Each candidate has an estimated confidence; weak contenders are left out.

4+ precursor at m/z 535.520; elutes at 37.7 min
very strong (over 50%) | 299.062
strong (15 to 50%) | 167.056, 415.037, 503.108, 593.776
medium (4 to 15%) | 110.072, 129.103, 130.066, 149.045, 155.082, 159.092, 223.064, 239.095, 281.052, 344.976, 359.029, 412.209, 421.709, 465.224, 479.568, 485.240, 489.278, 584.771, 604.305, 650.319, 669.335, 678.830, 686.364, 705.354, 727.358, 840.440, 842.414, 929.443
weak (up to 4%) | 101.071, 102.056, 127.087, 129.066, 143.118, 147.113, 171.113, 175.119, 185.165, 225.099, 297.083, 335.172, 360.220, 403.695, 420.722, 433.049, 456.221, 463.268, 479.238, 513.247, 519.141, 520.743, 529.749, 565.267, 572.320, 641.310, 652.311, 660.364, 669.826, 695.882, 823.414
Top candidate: KKWENPGLGAESHTDSLRN
Est. probability: 0.99
Other possibilities: nothing close
Modifications: none | Elemental formula: C91H143N29O31 | Backbone bonds with an ion: 13 of 18 | Protein match: LIM domain and actin-binding protein 1 (LIMA1, Q9UHB6)
Identified fragments: 593.776 (y11++) | 650.319 (y12++) | 485.240 (y14+++) | 705.354 (y6) | 678.830 (y13++) | 584.771 (y11-H2O++) | 412.209 (b7-NH3++) | 110.072 (imm H) | 159.092 (imm W) | 604.305 (y5) | 489.278 (y4) | 129.103 (b2++) | 465.224 (y8++) | 686.364 (b5) | 929.443 (y8) | 727.358 (y14++) | 421.709 (y7++) | 669.335 (b5-NH3) | 842.414 (y7) | 840.440 (b7) | 572.320 (b4) | 420.722 (b7++) | 641.310 (y12-H2O++) | 456.221 (y8-H2O++) | 669.826 (y13-H2O++) | 823.414 (b7-NH3) | 102.056 (imm E) | 520.743 (y9-H2O++) | 335.172 (b5-NH3++) | 529.749 (y9++) | 565.267 (y10++)

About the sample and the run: Sample from Homo sapiens. Conditions of this sample: material: bladder tissue; method: LC-MS/MS, Q Exactive HF. The method of fragmentation was HCD.